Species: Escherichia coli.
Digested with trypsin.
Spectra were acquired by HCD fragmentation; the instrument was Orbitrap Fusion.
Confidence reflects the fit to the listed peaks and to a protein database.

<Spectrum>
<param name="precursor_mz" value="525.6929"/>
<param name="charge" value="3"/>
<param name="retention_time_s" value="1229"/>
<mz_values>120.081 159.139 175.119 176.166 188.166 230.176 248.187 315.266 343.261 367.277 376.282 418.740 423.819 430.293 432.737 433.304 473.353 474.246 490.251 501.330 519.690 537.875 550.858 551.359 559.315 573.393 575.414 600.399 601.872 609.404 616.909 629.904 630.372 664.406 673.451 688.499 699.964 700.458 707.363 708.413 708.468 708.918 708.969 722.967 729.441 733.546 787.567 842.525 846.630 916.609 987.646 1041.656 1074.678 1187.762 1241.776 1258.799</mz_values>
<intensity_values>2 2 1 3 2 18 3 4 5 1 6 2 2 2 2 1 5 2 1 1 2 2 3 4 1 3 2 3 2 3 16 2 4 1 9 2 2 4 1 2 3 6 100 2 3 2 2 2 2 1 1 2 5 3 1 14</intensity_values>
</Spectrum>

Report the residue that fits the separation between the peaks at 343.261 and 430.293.
The observed gap, 87.032, agrees with the residue mass of serine (S), 87.032.

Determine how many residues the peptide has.
Residues: 8.

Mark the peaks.
376.282 y_1 | 733.546 y_2 | 367.277 y_2^2 | 846.630 y_3 | 423.819 y_3^2 | 473.353 y_4^2 | 537.875 y_5^2 | 573.393 y_6^2 | 616.909 y_7^2 | 343.261 b_1 | 430.293 b_2 | 501.330 b_3 | 630.372 b_4 | 729.441 b_5 | 842.525 b_6 | 600.399 b_7^2 | 315.266 a_1 | 519.690 prec-18^3

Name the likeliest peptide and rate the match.
- (+229.16)-ISAEVLK(+229.16)K(+229.16) (0.99)

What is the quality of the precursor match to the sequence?
The calculated m/z comes out at 525.6865, for an error of +12.2 ppm.